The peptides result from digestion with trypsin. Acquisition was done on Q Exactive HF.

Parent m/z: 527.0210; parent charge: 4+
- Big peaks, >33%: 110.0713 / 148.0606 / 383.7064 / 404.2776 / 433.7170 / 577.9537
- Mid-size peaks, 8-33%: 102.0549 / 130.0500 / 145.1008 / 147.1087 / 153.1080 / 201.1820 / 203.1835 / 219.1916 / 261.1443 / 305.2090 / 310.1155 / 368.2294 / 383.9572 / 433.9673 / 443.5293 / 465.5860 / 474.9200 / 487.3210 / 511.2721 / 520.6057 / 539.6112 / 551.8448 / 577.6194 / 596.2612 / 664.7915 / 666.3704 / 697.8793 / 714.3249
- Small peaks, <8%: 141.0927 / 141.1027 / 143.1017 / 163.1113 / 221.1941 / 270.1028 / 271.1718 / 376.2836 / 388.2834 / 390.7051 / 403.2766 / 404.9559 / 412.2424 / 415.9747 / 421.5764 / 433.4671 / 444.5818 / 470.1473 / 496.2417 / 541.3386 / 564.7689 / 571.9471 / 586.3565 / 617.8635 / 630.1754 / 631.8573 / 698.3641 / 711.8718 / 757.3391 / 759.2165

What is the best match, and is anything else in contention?
[+304.2054]-VHK[+304.2054]EC[+57.0215]C[+57.0215]HGDLLE 0.99

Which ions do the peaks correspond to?
102.0549 [immonium E] | 110.0713 [immonium H] | 130.0500 [y1-H2O] | 148.0606 [y1] | 261.1443 [y2] | 271.1718 [b2++] | 305.2090 [whole tag] | 310.1155 [HGD internal] | 368.2294 [b4+++] | 376.2836 [a1] | 404.2776 [b1] | 421.5764 [b5+++] | 470.1473 [C[+57.0215]HGD internal] | 474.9200 [b6+++] | 487.3210 [b3++] | 520.6057 [b7+++] | 539.6112 [b8+++] | 541.3386 [b2] | 551.8448 [b4++] | 577.9537 [b9+++] | 631.8573 [b5++] | 711.8718 [b6++]

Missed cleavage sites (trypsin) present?
Count: 1. Location: after K3.

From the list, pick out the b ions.
b1, b2, b3, b4, b5, b6, b7, b8 and b9.